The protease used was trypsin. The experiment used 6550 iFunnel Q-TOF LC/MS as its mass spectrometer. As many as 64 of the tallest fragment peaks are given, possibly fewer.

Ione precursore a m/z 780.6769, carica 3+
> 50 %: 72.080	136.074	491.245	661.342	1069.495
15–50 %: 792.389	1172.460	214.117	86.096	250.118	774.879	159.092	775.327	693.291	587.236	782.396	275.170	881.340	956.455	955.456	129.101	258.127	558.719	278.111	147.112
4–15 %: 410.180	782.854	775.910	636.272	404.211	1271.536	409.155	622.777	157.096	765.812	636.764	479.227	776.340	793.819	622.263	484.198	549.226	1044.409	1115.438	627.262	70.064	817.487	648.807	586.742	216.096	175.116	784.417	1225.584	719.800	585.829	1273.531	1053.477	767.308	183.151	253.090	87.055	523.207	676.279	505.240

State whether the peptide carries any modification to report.
No, none to report.

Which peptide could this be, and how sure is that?
TPHDEWDYAGVNYMGLSEQK (almost certain)

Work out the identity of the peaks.
70.06 = imm. P; 72.08 = imm. V; 86.10 = imm. L/I; 87.06 = imm. N; 129.10 = y1-H2O; 136.07 = imm. Y; 147.11 = y1; 157.10 = internal GV; 159.09 = imm. W; 214.12 = internal VN; 250.12 = internal NY-CO; 253.09 = internal HD; 275.17 = y2; 278.11 = internal NY; 404.21 = y3; 409.16 = internal NYM; 491.25 = y4; 549.23 = b9-H2O++; 586.74 = b10++; 627.26 = b11-H2O++; 636.27 = b11++; 648.81 = y12++; 661.34 = y6; 693.29 = b12++; 765.81 = b13-H2O++; 792.39 = y7; 881.34 = b7; 955.46 = y8; 956.46 = y8 isotope; 1044.41 = b8; 1069.50 = y9; 1115.44 = b9; 1172.46 = b10; 1225.58 = y11; 1271.54 = b11